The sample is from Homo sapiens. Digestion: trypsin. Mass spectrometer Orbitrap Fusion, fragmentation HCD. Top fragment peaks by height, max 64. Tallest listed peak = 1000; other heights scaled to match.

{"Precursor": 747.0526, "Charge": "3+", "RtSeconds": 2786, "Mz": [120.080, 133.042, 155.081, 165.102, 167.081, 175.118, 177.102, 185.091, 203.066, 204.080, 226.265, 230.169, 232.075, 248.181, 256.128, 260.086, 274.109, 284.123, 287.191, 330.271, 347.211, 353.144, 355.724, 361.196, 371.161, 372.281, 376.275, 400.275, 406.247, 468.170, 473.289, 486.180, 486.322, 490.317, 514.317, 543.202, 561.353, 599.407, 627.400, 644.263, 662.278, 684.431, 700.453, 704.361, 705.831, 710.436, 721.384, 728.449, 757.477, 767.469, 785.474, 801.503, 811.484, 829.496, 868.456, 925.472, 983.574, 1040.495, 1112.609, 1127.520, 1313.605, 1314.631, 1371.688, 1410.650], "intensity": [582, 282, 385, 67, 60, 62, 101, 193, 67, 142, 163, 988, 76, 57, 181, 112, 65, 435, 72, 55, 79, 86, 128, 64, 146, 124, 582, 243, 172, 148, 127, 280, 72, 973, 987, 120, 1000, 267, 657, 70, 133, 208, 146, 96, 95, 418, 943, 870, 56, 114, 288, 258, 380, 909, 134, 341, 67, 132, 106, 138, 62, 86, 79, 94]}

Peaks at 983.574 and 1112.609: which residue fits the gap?
It works out to 129.035, which fits glutamate (E) (residue mass 129.043).

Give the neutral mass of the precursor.
First m/z − 1.00728, then × 3: 2238.136 Da.

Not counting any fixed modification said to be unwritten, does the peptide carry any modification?
Yes, this peptide has a TMT 6/10/11-plex tag on the N-terminus, carbamidomethylation on C14 and a TMT 6/10/11-plex tag on K17.

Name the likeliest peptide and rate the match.
[+229.1629]-GLNLTTPGESDGFC[+57.0215]ANK[+229.1629], 99%

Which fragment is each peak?
immonium F (120.080) | immonium C(cam) (133.042) | int. PG (155.081) | int. SD (203.066) | int. C[+57.0215]A-CO (204.080) | tag ion (230.169) | int. C[+57.0215]A (232.075) | int. TPG (256.128) | int. SDG (260.086) | int. PGE (284.123) | b(1) (287.191) | y(4)^2 (361.196) | a(2) (372.281) | y(1) (376.275) | b(2) (400.275) | y(2)-NH3 (473.289) | int. PGESD (486.180) | a(3) (486.322) | y(2) (490.317) | b(3) (514.317) | int. PGESDG (543.202) | y(3) (561.353) | a(4) (599.407) | b(4) (627.400) | a(5) (700.453) | y(4)-NH3 (704.361) | y(11)^2 (705.831) | b(5)-H2O (710.436) | y(4) (721.384) | b(5) (728.449) | a(6) (801.503) | b(6)-H2O (811.484) | b(6) (829.496) | y(5) (868.456) | y(6) (925.472) | b(8) (983.574) | y(7) (1040.495) | b(9) (1112.609) | y(10) (1313.605) | b(12) (1371.688) | y(11) (1410.650)

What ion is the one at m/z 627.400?
m/z 627.400 is due to b(4), that is, the first 4 residues (GLNL), charge 1+.

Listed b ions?
b1, b2, b3, b4, b5, b6, b8, b9 and b12.

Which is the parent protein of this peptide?
Coronin-7 (CORO7, P57737), residues 492 to 508.

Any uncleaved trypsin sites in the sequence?
It has none.